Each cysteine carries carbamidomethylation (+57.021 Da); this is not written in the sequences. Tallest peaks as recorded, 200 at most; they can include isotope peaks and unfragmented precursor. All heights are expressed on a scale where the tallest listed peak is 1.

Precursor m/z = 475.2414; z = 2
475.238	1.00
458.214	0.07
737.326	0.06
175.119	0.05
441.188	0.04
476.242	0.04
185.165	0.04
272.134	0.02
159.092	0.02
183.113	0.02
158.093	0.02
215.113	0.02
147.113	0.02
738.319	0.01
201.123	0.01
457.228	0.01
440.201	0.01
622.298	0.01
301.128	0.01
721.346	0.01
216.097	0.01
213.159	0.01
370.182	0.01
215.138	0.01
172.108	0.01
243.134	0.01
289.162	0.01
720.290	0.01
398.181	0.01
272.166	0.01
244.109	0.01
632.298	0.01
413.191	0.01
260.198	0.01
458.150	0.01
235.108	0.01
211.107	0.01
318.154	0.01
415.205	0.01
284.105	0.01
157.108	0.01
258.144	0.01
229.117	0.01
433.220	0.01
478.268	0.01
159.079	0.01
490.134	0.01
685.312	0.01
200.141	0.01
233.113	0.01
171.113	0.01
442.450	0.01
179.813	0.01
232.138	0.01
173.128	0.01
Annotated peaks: 175.119 y1 +R | 622.298 y6 | 737.326 y7 +D | 213.159 b2 +VI | 157.108 y1-H2O | 158.093 y1-NH3 | 720.290 y7-NH3 | 185.165 a2
Best candidate: VIDGATMSR [0.40]; else VLDEFGNR [0.20]
Different peptides fit this precursor.
Measured neutral mass: 948.468 Da

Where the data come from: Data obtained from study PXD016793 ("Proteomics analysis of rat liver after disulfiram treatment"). The sample originates from Rattus norvegicus. The sample: strain: Sprague-Dawley; material: liver; treatment: disulfiram; dose: 100 mg/kg body weight; medium: standard diet; time: 12 weeks. The digesting enzyme was trypsin. Fragment spectra were generated by HCD and measured on Q Exactive.